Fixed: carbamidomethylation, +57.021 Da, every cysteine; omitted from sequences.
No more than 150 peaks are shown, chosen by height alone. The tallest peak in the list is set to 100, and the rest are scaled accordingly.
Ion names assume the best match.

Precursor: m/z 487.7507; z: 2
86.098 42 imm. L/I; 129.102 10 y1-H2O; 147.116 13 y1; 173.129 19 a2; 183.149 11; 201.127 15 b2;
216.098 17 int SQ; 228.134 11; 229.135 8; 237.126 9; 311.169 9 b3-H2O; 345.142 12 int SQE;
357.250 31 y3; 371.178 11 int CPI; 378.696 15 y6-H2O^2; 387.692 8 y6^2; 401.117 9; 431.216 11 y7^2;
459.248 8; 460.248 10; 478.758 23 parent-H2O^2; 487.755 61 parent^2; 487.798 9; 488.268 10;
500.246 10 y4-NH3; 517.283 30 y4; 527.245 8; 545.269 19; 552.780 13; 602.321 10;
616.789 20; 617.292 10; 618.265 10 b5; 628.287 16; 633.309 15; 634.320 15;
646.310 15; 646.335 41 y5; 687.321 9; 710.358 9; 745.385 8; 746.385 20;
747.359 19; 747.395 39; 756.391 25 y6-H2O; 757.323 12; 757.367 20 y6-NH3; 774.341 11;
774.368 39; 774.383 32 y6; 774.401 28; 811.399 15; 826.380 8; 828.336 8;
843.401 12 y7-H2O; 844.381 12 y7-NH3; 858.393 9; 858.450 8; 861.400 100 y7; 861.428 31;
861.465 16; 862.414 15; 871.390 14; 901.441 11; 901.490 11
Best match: LSQECPIK, probability 99%
Mods: only the fixed ones | Formula: C41H71N11O14S | Error: -3.5 ppm | Share of listed intensity explained: 51% | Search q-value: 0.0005 | Species: Homo sapiens | Neutral mass: 973.487 Da | Order not shown by the fragments: P6-I7

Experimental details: This one is from Homo sapiens. Proteolysis was carried out with trypsin. Instrument: TripleTOF 5600.